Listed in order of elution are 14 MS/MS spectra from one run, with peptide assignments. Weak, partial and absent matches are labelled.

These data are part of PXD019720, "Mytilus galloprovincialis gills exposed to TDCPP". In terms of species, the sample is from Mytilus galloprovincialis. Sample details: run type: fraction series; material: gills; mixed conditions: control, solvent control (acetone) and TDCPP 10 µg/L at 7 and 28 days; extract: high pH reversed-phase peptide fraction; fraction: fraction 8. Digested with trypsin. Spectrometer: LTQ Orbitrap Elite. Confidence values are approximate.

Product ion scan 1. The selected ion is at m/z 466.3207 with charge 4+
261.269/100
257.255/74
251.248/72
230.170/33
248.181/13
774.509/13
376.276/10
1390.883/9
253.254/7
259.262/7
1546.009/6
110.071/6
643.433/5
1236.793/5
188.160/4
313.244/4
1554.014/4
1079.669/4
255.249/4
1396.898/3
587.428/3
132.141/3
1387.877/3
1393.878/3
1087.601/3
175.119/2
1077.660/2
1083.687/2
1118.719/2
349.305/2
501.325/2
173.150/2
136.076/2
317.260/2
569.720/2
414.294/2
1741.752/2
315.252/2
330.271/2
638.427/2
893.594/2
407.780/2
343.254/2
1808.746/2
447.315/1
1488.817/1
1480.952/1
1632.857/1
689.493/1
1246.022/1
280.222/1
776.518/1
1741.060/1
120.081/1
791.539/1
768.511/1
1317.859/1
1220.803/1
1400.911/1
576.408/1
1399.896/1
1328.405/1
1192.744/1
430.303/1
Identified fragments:
- y1, 376.276
- y7^2, 638.427
- b1, 587.428
- b3^2, 407.780
- whole tag, 230.170
Candidates, best first:
* (+229.16)-K(+229.16)VQTTLK(+229.16)K(+229.16) - high
Monoisotopic mass: 1861.2536 Da | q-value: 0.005 | Measured neutral mass: 1861.254 Da

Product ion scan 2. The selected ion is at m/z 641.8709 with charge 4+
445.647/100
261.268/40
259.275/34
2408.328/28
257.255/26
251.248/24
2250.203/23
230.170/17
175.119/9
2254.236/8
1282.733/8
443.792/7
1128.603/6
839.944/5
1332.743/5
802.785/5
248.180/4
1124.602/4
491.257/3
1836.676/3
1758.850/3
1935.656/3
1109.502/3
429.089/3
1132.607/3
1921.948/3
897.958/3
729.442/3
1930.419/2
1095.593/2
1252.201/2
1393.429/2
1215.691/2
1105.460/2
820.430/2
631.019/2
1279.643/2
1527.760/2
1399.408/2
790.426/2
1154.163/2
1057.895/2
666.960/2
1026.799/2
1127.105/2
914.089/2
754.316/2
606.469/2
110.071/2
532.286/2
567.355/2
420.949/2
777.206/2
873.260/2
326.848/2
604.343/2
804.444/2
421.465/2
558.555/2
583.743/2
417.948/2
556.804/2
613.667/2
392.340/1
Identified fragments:
- y1, 175.119
- y4, 491.257
- y5, 604.343
- y14^2, 839.944
- b4^2, 443.792
- b9, 1332.743
- y9-NH3, 1215.691
- prec^2, 1282.733
- whole tag, 230.170
Candidates, best first:
* (+229.16)-AK(+229.16)LDTSSNGPSSK(+229.16)LNTTR - high
Monoisotopic mass: 2563.4538 Da | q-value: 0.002 | Measured neutral mass: 2563.454 Da

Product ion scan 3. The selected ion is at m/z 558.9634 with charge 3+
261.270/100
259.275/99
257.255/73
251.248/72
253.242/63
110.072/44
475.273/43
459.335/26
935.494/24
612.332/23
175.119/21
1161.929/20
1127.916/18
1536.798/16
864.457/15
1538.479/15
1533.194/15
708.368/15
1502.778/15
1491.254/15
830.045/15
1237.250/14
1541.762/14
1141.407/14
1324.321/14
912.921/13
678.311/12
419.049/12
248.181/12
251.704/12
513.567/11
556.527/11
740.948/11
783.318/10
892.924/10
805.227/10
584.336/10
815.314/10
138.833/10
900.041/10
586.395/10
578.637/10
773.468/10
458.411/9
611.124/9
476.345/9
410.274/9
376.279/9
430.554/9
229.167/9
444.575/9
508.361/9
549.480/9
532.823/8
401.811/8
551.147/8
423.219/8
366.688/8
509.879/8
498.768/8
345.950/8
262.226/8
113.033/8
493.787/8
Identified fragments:
- y1, 175.119
- y6, 708.368
- y8, 864.457
- y9, 935.494
- b3, 475.273
- b4, 612.332
- a4, 584.336
- Imm-H, 110.072
Candidates, best first:
* (+229.16)-SSAHQAGVGTIFDR - high
Monoisotopic mass: 1673.8688 Da | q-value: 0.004 | Measured neutral mass: 1673.868 Da

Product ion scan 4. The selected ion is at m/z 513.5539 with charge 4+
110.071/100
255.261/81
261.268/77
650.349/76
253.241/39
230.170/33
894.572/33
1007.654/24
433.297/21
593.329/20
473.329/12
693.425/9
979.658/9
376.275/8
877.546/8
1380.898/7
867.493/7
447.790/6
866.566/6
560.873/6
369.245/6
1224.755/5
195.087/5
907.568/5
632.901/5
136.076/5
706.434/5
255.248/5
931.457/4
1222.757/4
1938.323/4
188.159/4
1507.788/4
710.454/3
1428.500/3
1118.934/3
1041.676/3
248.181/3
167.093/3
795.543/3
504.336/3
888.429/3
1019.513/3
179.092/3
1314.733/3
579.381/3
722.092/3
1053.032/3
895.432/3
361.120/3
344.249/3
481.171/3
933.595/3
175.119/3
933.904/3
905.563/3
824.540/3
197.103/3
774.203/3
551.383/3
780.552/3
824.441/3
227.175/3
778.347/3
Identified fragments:
- y1, 376.275
- y2, 433.297
- y3, 593.329
- y4, 650.349
- y7, 931.457
- b4, 710.454
- b6, 894.572
- b6^2, 447.790
- b7, 1007.654
- b7^2, 504.336
- b8^2, 560.873
- b10^2, 632.901
- b3-NH3, 579.381
- b4-NH3, 693.425
- b6-NH3, 877.546
- a7, 979.658
- internal HG-CO, 167.093
- internal HG, 195.087
- internal II, 227.175
- Imm-H, 110.071
- whole tag, 230.170
Candidates, best first:
* (+229.16)-RPLNIAIIGSHGC(+57.02)GK(+229.16) - very high
Monoisotopic mass: 2050.1875 Da | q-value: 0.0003 | Measured neutral mass: 2050.186 Da

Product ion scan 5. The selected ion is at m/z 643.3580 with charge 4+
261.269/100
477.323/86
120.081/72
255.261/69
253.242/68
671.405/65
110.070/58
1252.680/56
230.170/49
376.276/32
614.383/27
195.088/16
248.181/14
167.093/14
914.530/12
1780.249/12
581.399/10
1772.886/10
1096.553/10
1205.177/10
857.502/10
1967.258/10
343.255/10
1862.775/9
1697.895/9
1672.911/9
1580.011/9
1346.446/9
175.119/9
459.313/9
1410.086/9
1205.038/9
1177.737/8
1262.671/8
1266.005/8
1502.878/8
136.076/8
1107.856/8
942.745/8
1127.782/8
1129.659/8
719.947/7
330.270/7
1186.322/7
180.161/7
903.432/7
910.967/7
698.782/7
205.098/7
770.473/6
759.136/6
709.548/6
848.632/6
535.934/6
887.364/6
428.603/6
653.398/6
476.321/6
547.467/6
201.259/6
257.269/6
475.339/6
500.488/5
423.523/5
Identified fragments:
- y1, 376.276
- y2, 477.323
- y3, 614.383
- y4, 671.405
- y5, 770.473
- y6, 857.502
- y7, 914.530
- b11, 1252.680
- y2-H2O, 459.313
- y4-H2O, 653.398
- b3-NH3, 581.399
- internal GH-CO, 167.093
- internal GH, 195.088
- internal FG, 205.098
- Imm-H, 110.070
- Imm-F, 120.081
- whole tag, 230.170
Candidates, best first:
* (+229.16)-VLRPPGGGSSDIFGSGSVGHTK(+229.16) - high
Monoisotopic mass: 2569.4018 Da | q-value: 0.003 | Measured neutral mass: 2569.403 Da

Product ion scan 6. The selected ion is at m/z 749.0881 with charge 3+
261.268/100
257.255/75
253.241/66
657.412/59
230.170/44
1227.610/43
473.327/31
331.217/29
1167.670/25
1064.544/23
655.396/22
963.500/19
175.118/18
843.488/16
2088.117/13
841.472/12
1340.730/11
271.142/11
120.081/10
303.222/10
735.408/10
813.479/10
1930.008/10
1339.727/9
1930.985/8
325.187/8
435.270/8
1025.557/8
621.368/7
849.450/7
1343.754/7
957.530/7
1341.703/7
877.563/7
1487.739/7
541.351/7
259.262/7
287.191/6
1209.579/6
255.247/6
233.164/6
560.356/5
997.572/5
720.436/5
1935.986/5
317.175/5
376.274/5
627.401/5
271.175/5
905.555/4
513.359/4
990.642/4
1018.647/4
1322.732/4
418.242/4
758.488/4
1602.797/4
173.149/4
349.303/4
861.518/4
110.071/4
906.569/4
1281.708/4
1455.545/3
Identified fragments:
- y1, 175.118
- y3, 435.270
- y5, 621.368
- y6, 735.408
- y7, 849.450
- y8, 963.500
- y9, 1064.544
- y10, 1227.610
- y12, 1487.739
- b1, 287.191
- b3, 758.488
- b4, 905.555
- b5, 1018.647
- y2-NH3, 271.175
- y3-NH3, 418.242
- y10-H2O, 1209.579
- a4, 877.563
- a5, 990.642
- Imm-F, 120.081
- whole tag, 230.170
Candidates, best first:
* (+229.16)-GK(+229.16)NFLYTNNNSVFIR - very high
Monoisotopic mass: 2244.2421 Da | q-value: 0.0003 | Measured neutral mass: 2244.242 Da
Apparently also in the isolation window: (+229.16)-TPINWPSPK(+229.16) (2+, m/z 749.44): y1 376.274, y2 473.327, b3 541.351, y3 560.356, b4 655.396, y4 657.412, b5 841.472, y5 843.488, y6 957.530, b7 1025.557, y8 1167.670

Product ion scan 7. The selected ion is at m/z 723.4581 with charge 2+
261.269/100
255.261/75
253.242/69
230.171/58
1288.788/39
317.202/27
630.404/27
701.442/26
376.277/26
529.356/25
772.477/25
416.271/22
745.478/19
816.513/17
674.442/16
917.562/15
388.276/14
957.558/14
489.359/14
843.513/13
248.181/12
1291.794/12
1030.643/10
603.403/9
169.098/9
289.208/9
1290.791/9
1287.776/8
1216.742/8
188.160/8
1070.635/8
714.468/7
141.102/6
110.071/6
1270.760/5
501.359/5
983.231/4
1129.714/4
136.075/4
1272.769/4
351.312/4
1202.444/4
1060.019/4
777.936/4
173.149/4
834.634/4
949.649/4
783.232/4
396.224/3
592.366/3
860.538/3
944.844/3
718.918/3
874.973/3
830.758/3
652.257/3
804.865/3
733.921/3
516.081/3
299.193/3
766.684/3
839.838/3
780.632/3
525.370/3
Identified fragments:
- y1, 376.277
- y2, 489.359
- y3, 603.403
- y4, 674.442
- y5, 745.478
- y6, 816.513
- y7, 917.562
- y8, 1030.643
- y9, 1129.714
- b1, 317.202
- b2, 416.271
- b3, 529.356
- b4, 630.404
- b5, 701.442
- b6, 772.477
- b7, 843.513
- b8, 957.558
- b9, 1070.635
- a1, 289.208
- a2, 388.276
- a3, 501.359
- whole tag, 230.171
Candidates, best first:
* (+229.16)-SVLTAAANLK(+229.16) - very high
Monoisotopic mass: 1444.9019 Da | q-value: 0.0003 | Measured neutral mass: 1444.902 Da

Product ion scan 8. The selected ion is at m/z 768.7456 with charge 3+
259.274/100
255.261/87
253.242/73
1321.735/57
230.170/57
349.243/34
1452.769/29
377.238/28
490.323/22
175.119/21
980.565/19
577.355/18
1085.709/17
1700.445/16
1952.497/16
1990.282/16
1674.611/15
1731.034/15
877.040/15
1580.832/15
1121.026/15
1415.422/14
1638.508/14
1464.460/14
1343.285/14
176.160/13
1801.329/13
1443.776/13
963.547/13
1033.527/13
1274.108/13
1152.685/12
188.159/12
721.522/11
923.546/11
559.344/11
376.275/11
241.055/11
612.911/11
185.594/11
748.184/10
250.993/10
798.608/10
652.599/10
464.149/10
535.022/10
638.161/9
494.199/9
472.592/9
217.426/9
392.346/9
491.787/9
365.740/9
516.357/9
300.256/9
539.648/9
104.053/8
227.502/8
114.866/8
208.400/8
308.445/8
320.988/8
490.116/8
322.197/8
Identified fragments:
- y1, 175.119
- y5, 923.546
- y6, 980.565
- y10, 1321.735
- y11, 1452.769
- y12, 1580.832
- b1, 377.238
- b2, 490.323
- b3, 577.355
- y6-NH3, 963.547
- b3-H2O, 559.344
- b8-CH4SO, 1033.527
- a1, 349.243
- Imm-M, 104.053
- whole tag, 230.170
Candidates, best first:
* (+229.16)-FISM(+15.99)QMGGNLGEVYK(+229.16)R - high
* (+229.16)-FISMQM(+15.99)GGNLGEVYK(+229.16)R - very low
Monoisotopic mass: 2303.2172 Da | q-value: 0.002 | Measured neutral mass: 2303.215 Da

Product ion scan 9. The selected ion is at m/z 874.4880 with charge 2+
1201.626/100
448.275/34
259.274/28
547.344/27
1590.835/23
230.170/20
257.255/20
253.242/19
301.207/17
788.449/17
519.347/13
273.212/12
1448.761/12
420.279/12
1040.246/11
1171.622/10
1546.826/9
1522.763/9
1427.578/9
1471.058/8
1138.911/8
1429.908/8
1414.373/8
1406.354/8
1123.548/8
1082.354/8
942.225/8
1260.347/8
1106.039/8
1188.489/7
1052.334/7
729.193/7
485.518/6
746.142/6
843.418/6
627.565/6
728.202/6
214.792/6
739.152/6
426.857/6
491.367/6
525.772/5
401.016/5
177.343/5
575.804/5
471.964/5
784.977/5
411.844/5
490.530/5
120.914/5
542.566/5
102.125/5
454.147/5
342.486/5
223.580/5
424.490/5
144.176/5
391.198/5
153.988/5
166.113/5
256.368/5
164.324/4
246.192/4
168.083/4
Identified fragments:
- y11, 1201.626
- b1, 301.207
- b2, 448.275
- b3, 547.344
- b6, 788.449
- a1, 273.212
- a2, 420.279
- a3, 519.347
- whole tag, 230.170
Candidates, best first:
* (+229.16)-AFVPGSPNTVVQFR - high
Monoisotopic mass: 1746.9620 Da | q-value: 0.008 | Measured neutral mass: 1746.961 Da

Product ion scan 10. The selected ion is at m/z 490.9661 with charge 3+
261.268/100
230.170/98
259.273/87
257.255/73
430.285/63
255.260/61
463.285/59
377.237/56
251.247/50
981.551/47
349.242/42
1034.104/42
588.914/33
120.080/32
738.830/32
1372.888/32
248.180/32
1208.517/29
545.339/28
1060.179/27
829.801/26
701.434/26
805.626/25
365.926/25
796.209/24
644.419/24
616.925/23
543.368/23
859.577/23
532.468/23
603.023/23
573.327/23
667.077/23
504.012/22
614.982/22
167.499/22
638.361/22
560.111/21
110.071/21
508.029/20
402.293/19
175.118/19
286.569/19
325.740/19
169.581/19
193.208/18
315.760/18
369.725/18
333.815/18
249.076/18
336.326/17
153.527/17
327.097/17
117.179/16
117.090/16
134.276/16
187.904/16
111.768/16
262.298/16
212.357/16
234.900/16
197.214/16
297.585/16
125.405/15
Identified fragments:
- y1, 175.118
- y5, 545.339
- b2, 430.285
- b3, 543.368
- b4, 644.419
- b5, 701.434
- a2, 402.293
- whole tag, 230.170
Candidates, best first:
* (+229.16)-LSLTGPQSIIGR - high
Monoisotopic mass: 1469.8769 Da | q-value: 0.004 | Measured neutral mass: 1469.876 Da

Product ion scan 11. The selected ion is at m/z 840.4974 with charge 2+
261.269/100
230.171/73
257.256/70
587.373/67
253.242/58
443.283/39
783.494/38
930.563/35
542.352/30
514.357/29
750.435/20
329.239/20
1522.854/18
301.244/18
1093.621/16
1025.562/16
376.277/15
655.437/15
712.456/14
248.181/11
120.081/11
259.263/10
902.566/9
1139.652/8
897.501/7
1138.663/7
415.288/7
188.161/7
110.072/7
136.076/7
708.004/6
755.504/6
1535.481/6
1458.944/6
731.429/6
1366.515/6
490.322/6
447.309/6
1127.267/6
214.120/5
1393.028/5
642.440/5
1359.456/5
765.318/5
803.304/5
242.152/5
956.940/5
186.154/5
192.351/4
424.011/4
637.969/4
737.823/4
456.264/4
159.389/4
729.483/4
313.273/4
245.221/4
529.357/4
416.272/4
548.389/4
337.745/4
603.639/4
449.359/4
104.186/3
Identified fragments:
- y1, 376.277
- y2, 490.322
- y3, 587.373
- y4, 750.435
- y5, 897.501
- y7, 1025.562
- b1, 329.239
- b2, 443.283
- b3, 542.352
- b4, 655.437
- b5, 712.456
- b6, 783.494
- b7, 930.563
- b8, 1093.621
- a1, 301.244
- a2, 415.288
- a3, 514.357
- a6, 755.504
- a7, 902.566
- internal NV, 214.120
- internal IGA, 242.152
- Imm-F, 120.081
- Imm-Y, 136.076
- whole tag, 230.171
Candidates, best first:
* (+229.16)-VNVIGAFYPNK(+229.16) - very high
Monoisotopic mass: 1678.9812 Da | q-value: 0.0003 | Measured neutral mass: 1678.980 Da

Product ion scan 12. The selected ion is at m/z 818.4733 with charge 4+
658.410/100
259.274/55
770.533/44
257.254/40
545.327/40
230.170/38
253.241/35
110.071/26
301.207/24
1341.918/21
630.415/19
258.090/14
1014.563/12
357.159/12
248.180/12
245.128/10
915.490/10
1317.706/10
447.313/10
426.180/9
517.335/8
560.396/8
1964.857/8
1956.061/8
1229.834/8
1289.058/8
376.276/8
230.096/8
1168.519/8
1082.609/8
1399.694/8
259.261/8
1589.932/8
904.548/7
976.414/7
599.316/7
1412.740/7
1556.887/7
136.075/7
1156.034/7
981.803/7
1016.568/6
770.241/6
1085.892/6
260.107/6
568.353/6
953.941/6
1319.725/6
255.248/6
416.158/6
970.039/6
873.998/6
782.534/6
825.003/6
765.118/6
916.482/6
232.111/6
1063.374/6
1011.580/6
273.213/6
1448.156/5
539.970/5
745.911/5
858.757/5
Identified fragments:
- y1, 376.276
- y2, 447.313
- y3, 560.396
- y5, 770.533
- y8, 1341.918
- b1, 301.207
- b3, 545.327
- b4, 658.410
- b6, 915.490
- b7, 1014.563
- a1, 273.213
- a3, 517.335
- a4, 630.415
- internal PC(+57.02)V, 357.159
- internal YDH, 416.158
- Imm-H, 110.071
- Imm-Y, 136.075
- whole tag, 230.170
Candidates, best first:
* (+229.16)-APFIPC(+57.02)VC(+57.02)VQYDHIITK(+229.16)PILAK(+229.16) - high
Monoisotopic mass: 3269.8641 Da | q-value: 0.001 | Measured neutral mass: 3269.864 Da

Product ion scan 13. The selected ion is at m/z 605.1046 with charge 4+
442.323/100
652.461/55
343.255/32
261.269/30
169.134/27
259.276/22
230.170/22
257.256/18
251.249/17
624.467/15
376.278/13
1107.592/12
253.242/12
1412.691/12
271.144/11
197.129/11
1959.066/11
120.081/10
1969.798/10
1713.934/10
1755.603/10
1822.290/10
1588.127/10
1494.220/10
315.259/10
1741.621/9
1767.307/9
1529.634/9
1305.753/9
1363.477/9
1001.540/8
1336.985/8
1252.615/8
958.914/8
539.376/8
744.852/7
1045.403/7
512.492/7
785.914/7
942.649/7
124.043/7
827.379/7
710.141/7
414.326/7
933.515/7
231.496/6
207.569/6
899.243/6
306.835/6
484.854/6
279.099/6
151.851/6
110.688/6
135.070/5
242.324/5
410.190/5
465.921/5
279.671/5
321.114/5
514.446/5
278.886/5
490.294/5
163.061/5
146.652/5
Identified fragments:
- y1, 376.278
- b1, 343.255
- b2, 442.323
- b3, 539.376
- b4, 652.461
- y15-NH3, 1959.066
- a1, 315.259
- a2, 414.326
- a4, 624.467
- Imm-F, 120.081
- whole tag, 230.170
Candidates, best first:
* (+229.16)-LVPIPVYDALNAFENRK(+229.16) - high
Monoisotopic mass: 2416.3884 Da | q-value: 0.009 | Measured neutral mass: 2416.389 Da

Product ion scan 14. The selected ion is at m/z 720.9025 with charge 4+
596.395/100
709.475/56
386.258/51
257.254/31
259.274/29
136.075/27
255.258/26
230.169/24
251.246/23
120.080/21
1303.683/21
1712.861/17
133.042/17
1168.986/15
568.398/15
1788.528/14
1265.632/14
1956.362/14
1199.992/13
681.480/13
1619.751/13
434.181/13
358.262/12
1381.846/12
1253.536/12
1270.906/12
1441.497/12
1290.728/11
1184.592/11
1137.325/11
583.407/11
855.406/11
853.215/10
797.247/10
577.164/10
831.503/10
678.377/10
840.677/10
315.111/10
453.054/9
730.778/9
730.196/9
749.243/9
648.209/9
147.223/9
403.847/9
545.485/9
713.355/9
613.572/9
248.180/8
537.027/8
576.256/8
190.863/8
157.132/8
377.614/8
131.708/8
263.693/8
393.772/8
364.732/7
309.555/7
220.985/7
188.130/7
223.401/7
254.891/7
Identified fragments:
- y9, 1303.683
- b2, 386.258
- b4, 596.395
- b5, 709.475
- a2, 358.262
- a4, 568.398
- Imm-F, 120.080
- Imm-C(cam), 133.042
- Imm-Y, 136.075
- whole tag, 230.169
Candidates, best first:
* (+229.16)-GVPIIC(+57.02)ATFYLINWGDK(+229.16)EGLR - low
Measured neutral mass: 2879.581 Da